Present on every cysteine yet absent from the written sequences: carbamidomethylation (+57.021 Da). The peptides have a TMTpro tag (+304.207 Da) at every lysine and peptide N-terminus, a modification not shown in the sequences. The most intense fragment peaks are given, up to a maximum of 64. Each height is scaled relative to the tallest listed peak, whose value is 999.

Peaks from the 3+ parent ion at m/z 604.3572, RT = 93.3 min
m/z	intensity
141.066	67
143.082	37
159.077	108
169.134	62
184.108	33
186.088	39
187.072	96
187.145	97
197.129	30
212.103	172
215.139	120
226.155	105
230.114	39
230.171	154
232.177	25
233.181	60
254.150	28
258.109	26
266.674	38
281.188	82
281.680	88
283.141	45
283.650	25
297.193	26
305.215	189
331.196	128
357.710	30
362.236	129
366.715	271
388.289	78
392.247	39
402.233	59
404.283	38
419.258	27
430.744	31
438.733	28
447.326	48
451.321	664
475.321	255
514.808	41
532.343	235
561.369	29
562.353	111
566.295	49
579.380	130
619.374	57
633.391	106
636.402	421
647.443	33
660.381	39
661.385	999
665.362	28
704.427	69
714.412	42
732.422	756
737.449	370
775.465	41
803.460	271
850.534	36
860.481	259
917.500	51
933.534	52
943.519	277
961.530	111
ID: GLGEAAGTITGQK, confident, 99%
Modified residues: only the fixed ones; Chemical formula: C66[13C]14H137N17[15N]4O25; Monoisotopic mass: 1810.0446 Da; Precursor error: +2.9 ppm; Matched intensity: 80%; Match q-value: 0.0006; Protein: mRNA m(6)A methyltransferase (Mettl3, Q4V8G6); Neutral mass: 1810.050 Da; Residues the ladder does not order: none
Peaks accounted for: 661.39 -> b4, 732.42 -> b5, 451.32 -> y1, 636.40 -> y3, 737.45 -> y4, 943.52 -> b8-H2O, 803.46 -> b6, 860.48 -> b7, 475.32 -> b2, 532.34 -> b3, 305.22 -> cleaved tag, 212.10 -> int AGT-H2O, 579.38 -> y2, 362.24 -> b1, 215.14 -> int TI, 562.35 -> y2-NH3, 961.53 -> b8, 159.08 -> int GT, 633.39 -> a4, 187.15 -> int TI-CO, 187.07 -> int GE, 281.68 -> y2-NH3^2+, 704.43 -> a5, 141.07 -> int GT-H2O, 619.37 -> y3-NH3, 933.53 -> a8, 447.33 -> a2, 714.41 -> b5-H2O, 775.47 -> a6, 230.11 -> int AGT, 186.09 -> int GQ, 143.08 -> int AA, 850.53 -> y5, 197.13 -> int TI-H2O, 561.37 -> y2-H2O, 258.11 -> int GEA

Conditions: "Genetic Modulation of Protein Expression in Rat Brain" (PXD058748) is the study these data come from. Source organism: Rattus norvegicus. Conditions of this sample: material: whole brain. The proteins were cleaved with trypsin. MS2 spectra: HCD, acquired on Orbitrap Fusion.